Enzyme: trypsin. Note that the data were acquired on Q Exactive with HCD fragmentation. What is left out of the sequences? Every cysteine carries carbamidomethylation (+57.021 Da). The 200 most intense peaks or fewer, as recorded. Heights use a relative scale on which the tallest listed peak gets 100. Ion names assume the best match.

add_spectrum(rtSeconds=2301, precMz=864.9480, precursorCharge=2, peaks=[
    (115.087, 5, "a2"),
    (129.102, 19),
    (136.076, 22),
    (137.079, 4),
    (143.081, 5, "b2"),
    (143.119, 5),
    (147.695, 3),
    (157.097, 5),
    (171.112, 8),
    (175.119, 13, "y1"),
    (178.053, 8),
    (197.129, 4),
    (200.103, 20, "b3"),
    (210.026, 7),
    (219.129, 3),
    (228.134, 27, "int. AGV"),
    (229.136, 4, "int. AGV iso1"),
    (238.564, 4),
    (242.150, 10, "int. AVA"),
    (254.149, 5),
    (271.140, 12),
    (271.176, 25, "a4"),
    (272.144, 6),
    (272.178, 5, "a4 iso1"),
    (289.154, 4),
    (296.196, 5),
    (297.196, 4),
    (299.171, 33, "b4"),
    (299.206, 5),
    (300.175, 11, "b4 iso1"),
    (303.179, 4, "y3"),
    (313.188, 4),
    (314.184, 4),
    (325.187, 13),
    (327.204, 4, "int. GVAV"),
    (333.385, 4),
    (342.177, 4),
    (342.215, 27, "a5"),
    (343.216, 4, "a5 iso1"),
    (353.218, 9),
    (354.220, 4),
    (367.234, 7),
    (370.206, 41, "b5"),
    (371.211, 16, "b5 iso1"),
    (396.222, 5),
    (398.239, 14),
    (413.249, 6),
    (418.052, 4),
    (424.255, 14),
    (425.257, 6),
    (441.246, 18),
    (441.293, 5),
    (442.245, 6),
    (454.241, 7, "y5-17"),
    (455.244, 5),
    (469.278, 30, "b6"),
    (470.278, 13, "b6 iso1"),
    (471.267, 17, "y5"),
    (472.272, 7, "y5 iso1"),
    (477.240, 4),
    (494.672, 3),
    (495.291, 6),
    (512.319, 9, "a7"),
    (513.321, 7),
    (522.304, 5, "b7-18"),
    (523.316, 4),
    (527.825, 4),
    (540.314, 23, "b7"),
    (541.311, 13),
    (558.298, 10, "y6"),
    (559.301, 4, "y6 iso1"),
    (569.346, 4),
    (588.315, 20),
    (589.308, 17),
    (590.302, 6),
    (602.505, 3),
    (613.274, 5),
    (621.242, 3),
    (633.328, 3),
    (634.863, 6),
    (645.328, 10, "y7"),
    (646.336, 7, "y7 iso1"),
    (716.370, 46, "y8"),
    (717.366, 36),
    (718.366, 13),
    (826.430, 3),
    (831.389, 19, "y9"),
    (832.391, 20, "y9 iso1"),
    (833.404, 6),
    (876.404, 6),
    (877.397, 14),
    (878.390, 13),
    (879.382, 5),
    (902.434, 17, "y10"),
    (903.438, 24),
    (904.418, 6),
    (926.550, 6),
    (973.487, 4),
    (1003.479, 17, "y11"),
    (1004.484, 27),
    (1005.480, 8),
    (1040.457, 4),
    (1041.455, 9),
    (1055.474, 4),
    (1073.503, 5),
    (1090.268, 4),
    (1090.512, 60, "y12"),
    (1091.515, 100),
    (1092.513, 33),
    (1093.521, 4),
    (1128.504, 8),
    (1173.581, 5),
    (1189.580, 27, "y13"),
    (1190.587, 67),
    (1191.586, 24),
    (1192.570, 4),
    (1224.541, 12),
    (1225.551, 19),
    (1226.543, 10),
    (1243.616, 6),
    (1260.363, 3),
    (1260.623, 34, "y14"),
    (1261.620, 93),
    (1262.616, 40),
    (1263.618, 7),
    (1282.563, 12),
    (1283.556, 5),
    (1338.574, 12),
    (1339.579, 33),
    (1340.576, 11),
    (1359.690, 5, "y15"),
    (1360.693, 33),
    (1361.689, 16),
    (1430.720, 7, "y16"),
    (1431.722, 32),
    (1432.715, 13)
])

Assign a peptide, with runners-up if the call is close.
AAGVAVAVSTADASSPAGAR
Estimated confidence: 0.99

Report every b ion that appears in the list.
b2, b3, b4, b5, b6 and b7.

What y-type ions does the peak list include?
y1, y3, y5, y6, y7, y8, y9, y10, y11, y12, y13, y14, y15 and y16.

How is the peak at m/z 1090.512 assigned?
The signal at m/z 1090.512 is annotated y12: the last 12 residues (STADASSPAGAR), charge 1+.